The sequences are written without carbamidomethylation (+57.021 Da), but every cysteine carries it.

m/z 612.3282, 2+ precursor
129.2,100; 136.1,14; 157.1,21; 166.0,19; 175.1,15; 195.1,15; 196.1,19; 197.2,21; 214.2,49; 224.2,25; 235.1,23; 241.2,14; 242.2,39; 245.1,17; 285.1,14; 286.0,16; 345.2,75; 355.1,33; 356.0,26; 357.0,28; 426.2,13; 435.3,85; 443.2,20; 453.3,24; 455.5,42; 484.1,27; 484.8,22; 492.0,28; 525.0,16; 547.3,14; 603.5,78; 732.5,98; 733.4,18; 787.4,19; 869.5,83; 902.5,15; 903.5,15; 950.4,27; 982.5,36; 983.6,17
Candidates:
#1 QIIHGQSDIGR (prob. 99%)
PTMs: none
Chemical formula: C51H86N18O17
Theoretical neutral mass: 1222.6418 Da
Error: +0.0 ppm
Bonds covered: 6 of 10
Residues whose order the peaks leave open: Q1-I2, G5-Q6, S7-D8, I9-G10
Fragment matches:
- 175.1: y1
- 345.2: y3
- 547.3: y5
- 732.5: y7
- 869.5: y8
- 435.3: y8++
- 982.5: y9
- 242.2: b2
- 355.1: b3
- 157.1: y1-H2O
- 443.2: y4-NH3
- 224.2: b2-H2O
- 214.2: a2
- 492.0: y9++ or b4
- 603.5: parent-H2O++
- 733.4: y7 isotope
- 983.6: y9 isotope

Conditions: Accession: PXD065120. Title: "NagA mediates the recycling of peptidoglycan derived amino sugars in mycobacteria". The analysed material came from Mycolicibacterium smegmatis. Sample conditions: material: whole cells; medium: Middlebrook 7H9; time: mid-exponential phase (OD600 0.8); genotype: wild type. The proteins were cleaved with trypsin. MS/MS acquired on Orbitrap Fusion. Fragments were measured at unit resolution, so match them within 0.5 m/z.